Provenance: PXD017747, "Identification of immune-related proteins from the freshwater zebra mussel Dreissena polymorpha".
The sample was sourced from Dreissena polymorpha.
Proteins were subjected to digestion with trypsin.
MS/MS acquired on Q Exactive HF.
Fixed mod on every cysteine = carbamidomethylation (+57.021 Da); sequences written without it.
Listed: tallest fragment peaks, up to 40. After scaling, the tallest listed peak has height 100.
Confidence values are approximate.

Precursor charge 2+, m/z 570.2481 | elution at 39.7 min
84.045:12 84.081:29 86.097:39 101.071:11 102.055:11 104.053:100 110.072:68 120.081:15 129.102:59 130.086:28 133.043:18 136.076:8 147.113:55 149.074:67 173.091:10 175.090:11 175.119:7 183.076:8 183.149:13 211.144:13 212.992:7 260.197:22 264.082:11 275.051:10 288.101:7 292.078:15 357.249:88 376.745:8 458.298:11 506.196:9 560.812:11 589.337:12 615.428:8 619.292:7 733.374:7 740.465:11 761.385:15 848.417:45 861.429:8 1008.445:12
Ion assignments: 147.113 y1 +K | 260.197 y2 +L | 357.249 y3 +P | 458.298 y4 +T | 589.337 y5 +M | 761.385 y7 +GD | 848.417 y8 +S | 1008.445 y9 +C | 292.078 b2 +MC | 129.102 y1-H2O | 130.086 y1-NH3 | 264.082 a2 | 183.149 int(PL-CO) | 211.144 int(PL) | 84.081 imm. K-NH3 | 86.097 imm. L/I | 104.053 imm. M | 133.043 imm. C(cam)
Call: MCSGDMTPLK
Confidence in the match: 99%
Modifications: only the fixed ones
Formula: C45H78N12O16S3
Calculated monoisotopic mass: 1138.4821 Da
Share of listed intensity explained: 65%
Organism: Dreissena polymorpha
Residues whose order the peaks leave open: G4-D5